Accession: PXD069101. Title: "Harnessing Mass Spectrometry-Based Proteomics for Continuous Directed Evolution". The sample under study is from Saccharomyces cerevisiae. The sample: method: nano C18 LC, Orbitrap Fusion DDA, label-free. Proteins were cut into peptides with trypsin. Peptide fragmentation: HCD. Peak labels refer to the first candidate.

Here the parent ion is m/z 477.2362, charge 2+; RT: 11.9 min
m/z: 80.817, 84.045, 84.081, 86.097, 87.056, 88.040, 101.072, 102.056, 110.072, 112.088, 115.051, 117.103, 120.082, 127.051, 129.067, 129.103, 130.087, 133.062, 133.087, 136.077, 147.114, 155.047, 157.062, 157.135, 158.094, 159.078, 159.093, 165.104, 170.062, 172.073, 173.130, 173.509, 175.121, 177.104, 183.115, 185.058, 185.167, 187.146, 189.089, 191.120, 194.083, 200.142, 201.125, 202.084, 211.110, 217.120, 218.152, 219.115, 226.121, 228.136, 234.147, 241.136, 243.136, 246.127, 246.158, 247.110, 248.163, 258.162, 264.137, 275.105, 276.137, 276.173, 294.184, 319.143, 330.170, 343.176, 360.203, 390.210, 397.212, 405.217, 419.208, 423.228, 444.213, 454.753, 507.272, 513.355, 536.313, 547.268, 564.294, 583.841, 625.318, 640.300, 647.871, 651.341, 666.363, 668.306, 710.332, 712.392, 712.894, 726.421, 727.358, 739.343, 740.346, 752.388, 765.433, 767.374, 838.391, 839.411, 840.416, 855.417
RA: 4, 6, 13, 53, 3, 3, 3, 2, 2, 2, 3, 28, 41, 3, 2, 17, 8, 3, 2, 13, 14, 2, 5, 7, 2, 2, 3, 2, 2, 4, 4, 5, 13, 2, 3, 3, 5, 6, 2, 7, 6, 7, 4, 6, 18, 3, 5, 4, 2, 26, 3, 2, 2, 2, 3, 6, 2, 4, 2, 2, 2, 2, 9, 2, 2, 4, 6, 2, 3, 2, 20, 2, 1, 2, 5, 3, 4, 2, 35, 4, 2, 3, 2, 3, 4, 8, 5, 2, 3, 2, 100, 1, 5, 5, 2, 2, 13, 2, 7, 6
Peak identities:
147.114  y1
294.184  y2
423.228  y3
536.313  y4
651.341  y5
752.388  y6
202.084  b2
129.103  y1-H2O
130.087  y1-NH3
276.173  y2-H2O
405.217  y3-H2O
185.058  b2-NH3
330.170  internal TDL
444.213  internal NTDL
84.045  immonium E-H2O
84.081  immonium K-NH3
86.097  immonium L/I
87.056  immonium N
88.040  immonium D
102.056  immonium E
120.082  immonium F
Best hit: SNTDLEFK
Est. probability: 95%
Alternative assignments: nothing close
Elemental formula: C41H64N10O16; Calculated mass: 952.4502 Da; Error: +8.0 ppm; Species: Saccharomyces cerevisiae; Measured neutral mass: 952.458 Da; Specificity: one end was not made by the enzyme; Order not shown by the fragments: S1-N2